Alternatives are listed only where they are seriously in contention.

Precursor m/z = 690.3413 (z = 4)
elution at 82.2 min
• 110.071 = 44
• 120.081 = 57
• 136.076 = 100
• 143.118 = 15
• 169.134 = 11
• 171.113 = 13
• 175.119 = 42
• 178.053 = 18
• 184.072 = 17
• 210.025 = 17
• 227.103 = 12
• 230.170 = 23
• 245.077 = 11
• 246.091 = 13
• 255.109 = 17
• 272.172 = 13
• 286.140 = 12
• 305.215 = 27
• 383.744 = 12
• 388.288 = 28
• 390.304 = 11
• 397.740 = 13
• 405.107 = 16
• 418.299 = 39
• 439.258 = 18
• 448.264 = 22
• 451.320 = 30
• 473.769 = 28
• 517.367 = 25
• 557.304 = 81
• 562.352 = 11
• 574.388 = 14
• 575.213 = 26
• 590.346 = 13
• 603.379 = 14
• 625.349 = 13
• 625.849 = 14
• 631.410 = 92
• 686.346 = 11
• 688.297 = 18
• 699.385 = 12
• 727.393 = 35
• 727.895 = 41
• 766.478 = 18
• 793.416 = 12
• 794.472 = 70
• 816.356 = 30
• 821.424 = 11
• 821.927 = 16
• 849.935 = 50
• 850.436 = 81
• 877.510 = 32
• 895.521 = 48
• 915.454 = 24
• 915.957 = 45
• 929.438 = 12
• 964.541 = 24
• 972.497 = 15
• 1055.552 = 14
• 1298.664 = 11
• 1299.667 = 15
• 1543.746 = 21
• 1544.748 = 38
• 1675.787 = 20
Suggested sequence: VADEC[+57.0215]IQIMGGMGFMK[+304.2071]EPGVER (firm)
Modified residues: carbamidomethylation on C5 and a TMTpro tag on K16; Error: +2.8 ppm; Explained intensity: 41%; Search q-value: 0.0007; Protein: Very long-chain specific acyl-CoA dehydrogenase, mitochondrial (Acadvl, P50544); Position in protein: 430-451; Precursor neutral mass: 2757.336 Da
Fragment assignments:
• 110.071 = 44 ?
• 120.081 = 57 F immonium
• 136.076 = 100 ?
• 143.118 = 15 a2
• 169.134 = 11 ?
• 171.113 = 13 b2
• 175.119 = 42 y1
• 178.053 = 18 ?
• 184.072 = 17 ?
• 210.025 = 17 ?
• 227.103 = 12 ?
• 230.170 = 23 ?
• 245.077 = 11 ?
• 246.091 = 13 MGG internal
• 255.109 = 17 ?
• 272.172 = 13 ?
• 286.140 = 12 b3
• 305.215 = 27 whole tag
• 383.744 = 12 ?
• 388.288 = 28 ?
• 390.304 = 11 ?
• 397.740 = 13 ?
• 405.107 = 16 DEC[+57.0215] internal
• 418.299 = 39 ?
• 439.258 = 18 ?
• 448.264 = 22 ?
• 451.320 = 30 ?
• 473.769 = 28 ?
• 517.367 = 25 ?
• 557.304 = 81 y5
• 562.352 = 11 ?
• 574.388 = 14 ?
• 575.213 = 26 b5
• 590.346 = 13 ?
• 603.379 = 14 ?
• 625.349 = 13 y8++
• 625.849 = 14 y8++ M+1
• 631.410 = 92 ?
• 686.346 = 11 y6
• 688.297 = 18 b6
• 699.385 = 12 ?
• 727.393 = 35 y10++
• 727.895 = 41 y10++ M+1
• 766.478 = 18 ?
• 793.416 = 12 ?
• 794.472 = 70 ?
• 816.356 = 30 b7
• 821.424 = 11 y12++
• 821.927 = 16 y12++ M+1
• 849.935 = 50 y13++
• 850.436 = 81 y13++ M+1
• 877.510 = 32 ?
• 895.521 = 48 ?
• 915.454 = 24 y14++
• 915.957 = 45 y14++ M+1
• 929.438 = 12 b8
• 964.541 = 24 ?
• 972.497 = 15 ?
• 1055.552 = 14 ?
• 1298.664 = 11 ?
• 1299.667 = 15 ?
• 1543.746 = 21 ?
• 1544.748 = 38 ?
• 1675.787 = 20 ?

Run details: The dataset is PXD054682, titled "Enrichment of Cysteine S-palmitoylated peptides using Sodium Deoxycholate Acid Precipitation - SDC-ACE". The study covers Acyrthosiphon pisum and Mus musculus. The sample: material: tissue membrane protein fraction (pooled TMT mix of six tissues); tmt channels: kidney, heart, brain, liver, brown adipose tissue, white adipose tissue (2 replicates each), tissue mixture; extract: SDC-ACE enriched de-palmitoylated peptides; method: TMTpro labelling, high pH RP fractionation, Orbitrap Exploris 480, HCD; fraction: high pH fraction 04. Proteins were subjected to digestion with trypsin. The data were collected using HCD fragmentation.